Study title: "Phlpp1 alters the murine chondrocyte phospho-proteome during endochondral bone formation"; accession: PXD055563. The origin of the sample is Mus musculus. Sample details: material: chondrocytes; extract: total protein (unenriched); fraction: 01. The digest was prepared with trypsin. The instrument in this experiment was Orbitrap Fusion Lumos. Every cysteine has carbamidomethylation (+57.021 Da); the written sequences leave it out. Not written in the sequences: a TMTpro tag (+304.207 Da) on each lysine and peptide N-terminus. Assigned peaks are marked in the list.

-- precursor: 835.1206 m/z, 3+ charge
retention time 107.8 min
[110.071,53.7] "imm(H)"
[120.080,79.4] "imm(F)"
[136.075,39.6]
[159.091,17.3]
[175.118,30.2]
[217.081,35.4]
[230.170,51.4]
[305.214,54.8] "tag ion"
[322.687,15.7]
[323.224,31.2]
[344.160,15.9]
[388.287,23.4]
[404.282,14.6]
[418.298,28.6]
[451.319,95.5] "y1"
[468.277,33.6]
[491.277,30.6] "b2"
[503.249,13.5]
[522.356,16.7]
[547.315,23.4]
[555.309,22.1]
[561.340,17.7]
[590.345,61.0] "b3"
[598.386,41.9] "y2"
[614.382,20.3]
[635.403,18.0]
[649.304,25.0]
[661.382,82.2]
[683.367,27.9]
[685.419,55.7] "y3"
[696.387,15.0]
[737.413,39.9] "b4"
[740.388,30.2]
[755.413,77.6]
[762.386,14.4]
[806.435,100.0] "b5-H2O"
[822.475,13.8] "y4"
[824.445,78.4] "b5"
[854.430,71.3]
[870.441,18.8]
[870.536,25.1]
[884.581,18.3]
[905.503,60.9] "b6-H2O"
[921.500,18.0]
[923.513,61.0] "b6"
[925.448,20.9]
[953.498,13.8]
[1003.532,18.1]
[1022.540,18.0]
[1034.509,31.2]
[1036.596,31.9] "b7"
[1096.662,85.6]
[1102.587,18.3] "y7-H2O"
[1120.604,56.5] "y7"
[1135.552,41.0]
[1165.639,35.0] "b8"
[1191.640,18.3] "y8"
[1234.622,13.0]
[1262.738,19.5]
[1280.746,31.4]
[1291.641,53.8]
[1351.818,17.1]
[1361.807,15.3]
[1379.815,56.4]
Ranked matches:
- GEVFSVLEFAPSNHSFK: high
Error: -0.2 ppm; Bonds covered: 13 of 16; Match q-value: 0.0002; Precursor neutral mass: 2502.340 Da